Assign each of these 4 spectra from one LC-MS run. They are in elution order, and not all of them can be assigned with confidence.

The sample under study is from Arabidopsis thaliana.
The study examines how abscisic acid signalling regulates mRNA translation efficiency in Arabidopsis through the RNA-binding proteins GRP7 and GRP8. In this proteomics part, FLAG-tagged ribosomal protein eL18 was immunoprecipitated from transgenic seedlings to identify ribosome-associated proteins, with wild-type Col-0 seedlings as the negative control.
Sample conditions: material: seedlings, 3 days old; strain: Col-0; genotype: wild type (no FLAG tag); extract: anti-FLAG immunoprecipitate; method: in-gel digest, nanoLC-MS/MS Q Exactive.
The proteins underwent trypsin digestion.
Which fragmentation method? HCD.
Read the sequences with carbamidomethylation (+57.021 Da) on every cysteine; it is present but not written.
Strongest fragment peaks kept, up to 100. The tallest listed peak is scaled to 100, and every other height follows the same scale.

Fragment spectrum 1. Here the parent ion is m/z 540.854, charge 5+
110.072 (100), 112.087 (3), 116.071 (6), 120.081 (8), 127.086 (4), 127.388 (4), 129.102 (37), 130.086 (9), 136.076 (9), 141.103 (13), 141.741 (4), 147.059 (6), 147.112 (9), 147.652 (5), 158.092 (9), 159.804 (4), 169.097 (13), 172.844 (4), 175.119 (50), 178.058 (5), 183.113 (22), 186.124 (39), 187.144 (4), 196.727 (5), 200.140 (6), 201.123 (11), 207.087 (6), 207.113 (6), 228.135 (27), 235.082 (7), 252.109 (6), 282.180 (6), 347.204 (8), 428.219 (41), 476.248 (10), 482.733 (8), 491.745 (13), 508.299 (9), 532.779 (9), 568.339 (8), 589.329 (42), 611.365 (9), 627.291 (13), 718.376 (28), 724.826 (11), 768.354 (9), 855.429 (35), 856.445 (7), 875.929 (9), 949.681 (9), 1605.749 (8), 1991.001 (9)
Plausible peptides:
#1 LNIECNHATLSGHTCHHELETAR | very likely
Molecular formula: C110H174N38O38S2
Intensity explained: 55%
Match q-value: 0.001
Observed mass: 2699.234 Da
Order not shown by the fragments: L1-N2, I3-S11, G12-H16, T21-A22
Annotation:
175.119	y1
347.204	y3
476.248	y4
589.329	y5
718.376	y6
855.429	y7
428.219	y7^2+
228.135	b2
627.291	b11^2+
158.092	y1-NH3
200.140	a2
183.113	internal LS-H2O
201.123	internal LS
252.109	internal NH
110.072	imm(H)
112.087	imm(R-NH3)

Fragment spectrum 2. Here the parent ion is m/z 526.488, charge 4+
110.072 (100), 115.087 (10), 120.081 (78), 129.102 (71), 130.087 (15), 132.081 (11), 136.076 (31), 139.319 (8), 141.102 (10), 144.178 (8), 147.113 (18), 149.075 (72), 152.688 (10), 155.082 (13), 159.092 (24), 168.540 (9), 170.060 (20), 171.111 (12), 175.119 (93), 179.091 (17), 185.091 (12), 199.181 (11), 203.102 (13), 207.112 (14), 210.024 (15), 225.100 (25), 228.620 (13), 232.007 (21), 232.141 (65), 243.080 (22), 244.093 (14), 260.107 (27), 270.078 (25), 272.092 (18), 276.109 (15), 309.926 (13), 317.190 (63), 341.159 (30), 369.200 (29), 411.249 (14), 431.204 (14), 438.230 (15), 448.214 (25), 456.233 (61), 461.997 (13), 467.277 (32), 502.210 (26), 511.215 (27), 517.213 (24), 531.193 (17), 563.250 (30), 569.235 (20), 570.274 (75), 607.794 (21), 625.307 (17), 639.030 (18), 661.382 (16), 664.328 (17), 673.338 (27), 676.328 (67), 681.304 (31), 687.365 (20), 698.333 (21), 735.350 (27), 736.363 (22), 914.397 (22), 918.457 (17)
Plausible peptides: no confident match
Observed mass: 2101.923 Da

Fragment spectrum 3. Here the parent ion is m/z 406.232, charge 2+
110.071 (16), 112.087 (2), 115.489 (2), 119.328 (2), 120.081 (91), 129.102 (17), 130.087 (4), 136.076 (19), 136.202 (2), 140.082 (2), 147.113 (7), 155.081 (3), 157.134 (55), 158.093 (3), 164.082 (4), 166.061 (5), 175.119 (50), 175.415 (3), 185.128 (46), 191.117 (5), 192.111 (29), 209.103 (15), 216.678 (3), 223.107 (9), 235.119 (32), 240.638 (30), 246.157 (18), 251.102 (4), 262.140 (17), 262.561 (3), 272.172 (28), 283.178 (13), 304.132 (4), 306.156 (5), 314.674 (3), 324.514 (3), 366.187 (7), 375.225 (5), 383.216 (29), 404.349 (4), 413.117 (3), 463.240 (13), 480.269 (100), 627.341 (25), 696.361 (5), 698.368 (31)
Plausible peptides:
#1 IAFPHAR | very likely
Molecular formula: C38H58N12O8
Intensity explained: 73%
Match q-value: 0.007
Observed mass: 810.449 Da
Order not shown by the fragments: none
Annotation:
175.119	y1
246.157	y2
383.216	y3
480.269	y4
240.638	y4^2+
627.341	y5
698.368	y6
185.128	b2
158.093	y1-NH3
366.187	y3-NH3
463.240	y4-NH3
157.134	a2
209.103	internal HA
235.119	internal PH
306.156	internal PHA
110.071	imm(H)
112.087	imm(R-NH3)
120.081	imm(F)

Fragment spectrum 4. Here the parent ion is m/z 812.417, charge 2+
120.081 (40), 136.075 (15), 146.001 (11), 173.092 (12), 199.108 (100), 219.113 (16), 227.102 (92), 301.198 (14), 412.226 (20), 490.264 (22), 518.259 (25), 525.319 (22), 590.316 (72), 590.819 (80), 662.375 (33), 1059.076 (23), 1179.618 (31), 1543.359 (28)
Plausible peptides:
#1 FAPEPSGYLHIGHAK | very likely
Molecular formula: C76H110N20O20
Intensity explained: 54%
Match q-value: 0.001
Observed mass: 1622.819 Da
Order not shown by the fragments: F1-A2, P3-E4, P5-L9, G12-K15
Annotation:
412.226	y4
525.319	y5
662.375	y6
1179.618	y11
590.316	y11^2+
219.113	b2
518.259	internal PSGYL
120.081	imm(F)
136.075	imm(Y)
590.819	y11^2+ isotope